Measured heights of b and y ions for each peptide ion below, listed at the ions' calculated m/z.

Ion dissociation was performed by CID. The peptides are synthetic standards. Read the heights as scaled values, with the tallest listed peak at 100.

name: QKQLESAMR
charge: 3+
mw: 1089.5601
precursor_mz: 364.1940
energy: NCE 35
mz_values: [129.084, 153.583, 175.119, 189.102, 193.113, 232.618, 249.655, 257.161, 297.139, 306.159, 314.177, 353.681, 377.197, 385.219, 393.211, 458.731, 464.229, 498.303, 593.271, 627.346, 706.355, 714.378, 785.415, 834.414]
intensity_values: [10, 1, 10, 3, 1, 18, 3, 2, 6, 26, 33, 6, 19, 3, 4, 6, 100, 6, 7, 3, 1, 1, 1, 1]
annotation: ["b2++", "y2++", "y1", "y3++", "b3++", "y4++", "b4++", "b2", "y5++", "y2", "b5++", "y6++", "y3", "b3", "b7++", "b8++", "y4", "b4", "y5", "b5", "y6", "b6", "b7", "y7"]

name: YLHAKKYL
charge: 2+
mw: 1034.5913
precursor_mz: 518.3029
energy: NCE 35
mz_values: [276.181, 277.155, 295.165, 311.700, 371.224, 380.229, 414.214, 423.260, 436.771, 452.756, 485.251, 551.355, 613.346, 622.392, 741.441, 759.451, 872.535, 904.504]
intensity_values: [1, 6, 12, 1, 13, 100, 18, 6, 9, 45, 7, 7, 6, 20, 15, 24, 1, 1]
annotation: ["y4++", "b2", "y2", "y5++", "b6++", "y6++", "b3", "y3", "y7++", "b7++", "b4", "y4", "b5", "y5", "b6", "y6", "y7", "b7"]

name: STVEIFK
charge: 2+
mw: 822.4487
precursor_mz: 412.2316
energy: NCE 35
mz_values: [147.113, 189.087, 268.658, 288.155, 294.181, 318.192, 368.716, 407.265, 417.198, 530.282, 536.308, 635.376, 677.350, 736.424]
intensity_values: [3, 31, 1, 1, 6, 5, 3, 1, 1, 2, 21, 100, 3, 2]
annotation: ["y1", "b2", "y4++", "b3", "y2", "y5++", "y6++", "y3", "b4", "b5", "y4", "y5", "b6", "y6"]

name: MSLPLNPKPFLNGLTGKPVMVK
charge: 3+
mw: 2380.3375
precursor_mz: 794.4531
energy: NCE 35
mz_values: [246.181, 287.175, 332.164, 351.223, 377.222, 379.733, 429.217, 430.257, 476.290, 486.799, 489.776, 515.310, 542.301, 563.310, 572.331, 573.343, 619.852, 656.344, 676.873, 701.438, 702.408, 705.384, 750.934, 753.396, 758.459, 761.926, 814.981, 859.507, 863.508, 881.491, 905.008, 920.529, 953.535, 972.591, 977.071, 978.544, 1003.069, 1025.598, 1029.613, 1118.123, 1143.655, 1238.697, 1256.740, 1352.740, 1403.808, 1409.761, 1500.861, 1522.845, 1623.893, 1680.914]
intensity_values: [1, 1, 3, 1, 2, 1, 1, 3, 1, 2, 2, 4, 2, 1, 4, 12, 1, 5, 1, 3, 2, 1, 19, 4, 18, 3, 3, 25, 54, 4, 1, 16, 2, 3, 11, 2, 6, 100, 4, 12, 3, 2, 1, 2, 1, 1, 2, 2, 1, 1]
annotation: ["y2", "y5++", "b3", "y6++", "y3", "y7++", "b4", "y8++", "y4", "y9++", "b9++", "y10++", "b5", "b10++", "y11++", "y5", "b11++", "b6", "b12++", "y6", "y13++", "b13++", "y14++", "b7", "y7", "b14++", "y15++", "y8", "y16++", "b8", "b17++", "y17++", "b18++", "y9", "y18++", "b9", "b19++", "y19++", "y10", "b21++", "y11", "b11", "y12", "b12", "y13", "b13", "y14", "b14", "b15", "b16"]

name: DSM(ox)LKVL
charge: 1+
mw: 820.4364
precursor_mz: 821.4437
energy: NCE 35
mz_values: [231.170, 350.102, 359.265, 463.186, 472.349, 591.281, 619.385, 690.349, 706.417]
intensity_values: [1, 24, 4, 28, 3, 17, 2, 100, 17]
annotation: ["y2", "b3", "y3", "b4", "y4", "b5", "y5", "b6", "y6"]

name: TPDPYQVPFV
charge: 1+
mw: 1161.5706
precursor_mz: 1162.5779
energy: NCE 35
mz_values: [362.207, 411.187, 461.276, 574.251, 589.334, 702.309, 752.398, 801.378, 849.451, 898.430, 964.477, 1045.499, 1061.530]
intensity_values: [1, 1, 1, 2, 13, 10, 1, 100, 8, 1, 1, 8, 1]
annotation: ["y3", "b4", "y4", "b5", "y5", "b6", "y6", "b7", "y7", "b8", "y8", "b9", "y9"]

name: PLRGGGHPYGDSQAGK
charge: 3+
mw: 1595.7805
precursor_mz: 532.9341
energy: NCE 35
mz_values: [184.126, 204.134, 211.144, 241.148, 275.171, 303.148, 338.188, 367.245, 386.714, 413.190, 461.717, 468.246, 481.288, 490.262, 530.246, 538.310, 554.270, 558.757, 587.268, 597.786, 605.289, 661.815, 662.310, 675.369, 693.829, 697.334, 725.845, 750.371, 772.421, 825.374, 922.427, 992.506, 1107.533]
intensity_values: [1, 1, 1, 1, 2, 1, 22, 1, 9, 1, 100, 10, 1, 11, 1, 2, 13, 1, 1, 2, 3, 3, 31, 87, 2, 11, 16, 1, 1, 12, 12, 1, 1]
annotation: ["b3++", "y2", "b2", "b5++", "y3", "y6++", "b7++", "b3", "b8++", "y8++", "y9++", "b9++", "b5", "y5", "y10++", "b6", "b11++", "y11++", "y12++", "b12++", "y6", "b13++", "y7", "b7", "y14++", "b14++", "b15++", "y15++", "b8", "y8", "y9", "b10", "b11"]

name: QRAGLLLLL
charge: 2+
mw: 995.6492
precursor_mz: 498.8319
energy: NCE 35
mz_values: [207.116, 245.186, 285.167, 320.200, 356.204, 358.270, 376.742, 413.226, 433.285, 471.354, 526.310, 584.438, 639.394, 641.460, 712.497, 752.478, 865.562, 868.598]
intensity_values: [1, 13, 1, 1, 1, 3, 19, 1, 100, 5, 3, 1, 7, 1, 1, 32, 6, 1]
annotation: ["b4++", "y2", "b2", "b6++", "b3", "y3", "b7++", "b4", "b8++", "y4", "b5", "y5", "b6", "y6", "y7", "b7", "b8", "y8"]

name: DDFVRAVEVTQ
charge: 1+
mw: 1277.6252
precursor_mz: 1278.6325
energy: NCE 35
mz_values: [378.130, 476.235, 477.198, 575.304, 633.299, 646.341, 704.336, 802.442, 803.405, 901.510, 932.447, 1031.516, 1048.579, 1132.563, 1163.605]
intensity_values: [1, 1, 1, 1, 4, 1, 1, 2, 3, 3, 17, 11, 100, 19, 64]
annotation: ["b3", "y4", "b4", "y5", "b5", "y6", "b6", "y7", "b7", "y8", "b8", "b9", "y9", "b10", "y10"]